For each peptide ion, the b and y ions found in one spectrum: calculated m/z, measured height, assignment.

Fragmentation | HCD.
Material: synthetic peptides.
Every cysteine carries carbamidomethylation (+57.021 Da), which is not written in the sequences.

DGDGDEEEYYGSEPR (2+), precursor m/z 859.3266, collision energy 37
173.056	25	b2+
175.119	14	y1+
272.172	100	y2+
288.083	27	b3+
345.104	8	b4+
401.214	7	y3+
460.131	9	b5+
488.246	8	y4+
545.268	61	y5+
589.174	3	b6+
708.331	64	y6+
871.394	61	y7+
1000.437	50	y8+
1129.480	40	y9+
1258.522	25	y10+
1373.549	11	y11+
1430.571	6	y12+

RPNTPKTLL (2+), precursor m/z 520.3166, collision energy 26
132.102	3	y1+
245.186	28	y2+
254.161	4	b2+
346.234	7	y3+
347.703	6	b6++
368.204	2	b3+
398.227	41	b7++
454.769	100	b8++
469.252	25	b4+
566.305	2	b5+
571.381	7	y5+
694.399	71	b6+
795.447	30	b7+
883.525	3	y8+
908.531	2	b8+

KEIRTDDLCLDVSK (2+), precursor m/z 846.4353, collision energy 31
147.113	24	y1+
234.145	77	y2+
333.213	44	y3+
448.240	18	y4+
561.324	12	y5+
566.277	18	b9++
622.819	9	b10++
680.332	100	b11++
717.867	45	y12++
721.355	8	y6+
729.867	24	b12++
743.405	18	b6+
773.383	16	b13++
782.388	11	y13++
834.439	21	y7+
858.432	45	b7+
949.466	9	y8+
971.516	17	b8+
1244.630	9	b10+
1359.657	69	b11+
1458.726	17	b12+

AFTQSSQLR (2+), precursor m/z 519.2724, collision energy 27
175.119	9	y1+
219.113	43	b2+
288.203	8	y2+
320.160	13	b3+
359.696	8	y6++
410.220	35	y7++
416.262	8	y3+
483.754	11	y8++
503.294	32	y4+
535.251	3	b5+
590.326	96	y5+
718.384	46	y6+
819.432	100	y7+

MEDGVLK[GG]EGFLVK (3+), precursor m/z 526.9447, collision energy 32
147.113	47	y1+
246.181	33	y2+
261.090	33	b2+
359.265	17	y3+
376.117	11	b3+
433.139	12	b4+
467.771	23	y7++
506.334	8	y4+
524.313	35	y8++
532.207	20	b5+
563.355	59	y5+
602.358	4	y10++
645.291	9	b6+
659.872	7	y11++
692.398	100	y6+
724.393	7	y12++
934.536	56	y7+
1047.620	32	y8+

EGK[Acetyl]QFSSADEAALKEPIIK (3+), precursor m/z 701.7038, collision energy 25
147.113	3	y1+
260.197	2	y2+
357.177	12	b3+
470.334	3	y4+
485.235	2	b4+
491.818	1	y9++
556.340	3	y10++
599.376	2	y5+
613.853	3	y11++
632.304	1	b5+
649.372	9	y12++
692.888	27	y13++
727.471	2	y6+
736.404	92	y14++
809.938	100	y15++
840.555	3	y7+
873.967	65	y16++
911.592	3	y8+
959.020	3	y17++
982.630	1	y9+

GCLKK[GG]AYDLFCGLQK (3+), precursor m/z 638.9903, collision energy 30
147.113	14	y1+
218.059	47	b2+
275.171	11	y2+
303.157	3	y5++
331.143	16	b3+
351.192	2	b5++
376.692	10	y6++
386.710	4	b6++
388.255	4	y3+
433.234	6	y7++
445.277	25	y4+
468.242	6	b7++
525.755	20	b8++
572.279	2	y9++
582.298	15	b9++
605.308	71	y5+
655.832	4	b10++
701.376	7	b5+
728.866	7	y11++
735.847	3	b11++
752.376	100	y6+
764.358	5	b12++
772.413	21	b6+
792.914	18	y12++
849.456	27	y13++
865.460	42	y7+
884.929	2	b14++
929.471	2	y14++
935.477	13	b7+
980.487	49	y8+
1050.504	12	b8+
1143.550	15	y9+
1163.588	4	b9+
1214.587	4	y10+
1310.656	3	b10+

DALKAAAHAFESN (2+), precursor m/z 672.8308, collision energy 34
133.061	38	y1+
187.071	38	b2+
220.093	44	y2+
300.155	16	b3+
349.135	7	y3+
389.714	100	b8++
425.233	79	b9++
428.250	4	b4+
496.204	6	y4+
498.767	17	b10++
499.287	20	b5+
523.257	9	y10++
563.288	36	b11++
567.241	4	y5+
570.325	9	b6+
579.799	4	y11++
606.804	15	b12++
615.317	4	y12++
641.362	23	b7+
704.300	13	y6+
775.337	7	y7+
778.421	18	b8+
846.374	8	y8+
849.458	18	b9+
917.411	23	y9+
996.526	6	b10+
1045.506	12	y10+
1125.569	4	b11+
1158.590	2	y11+

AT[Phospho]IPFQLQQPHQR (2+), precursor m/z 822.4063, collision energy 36
175.119	17	y1+
303.178	10	y2+
440.236	9	y3+
517.778	3	y8++
537.289	87	y4+
591.312	6	y9++
639.839	28	y10++
665.348	34	y5+
696.381	4	y11++
793.406	54	y6+
906.490	64	y7+
1034.549	50	y8+
1181.617	37	y9+
1278.670	100	y10+

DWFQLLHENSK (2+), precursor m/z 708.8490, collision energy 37
147.113	10	y1+
234.145	12	y2+
302.114	100	b2+
307.648	2	y5++
348.188	23	y3+
449.182	12	b3+
477.230	28	y4+
558.296	4	y9++
577.241	5	b4+
614.289	57	y5+
690.325	5	b5+
727.373	30	y6+
840.457	23	y7+
968.516	9	y8+
1115.584	12	y9+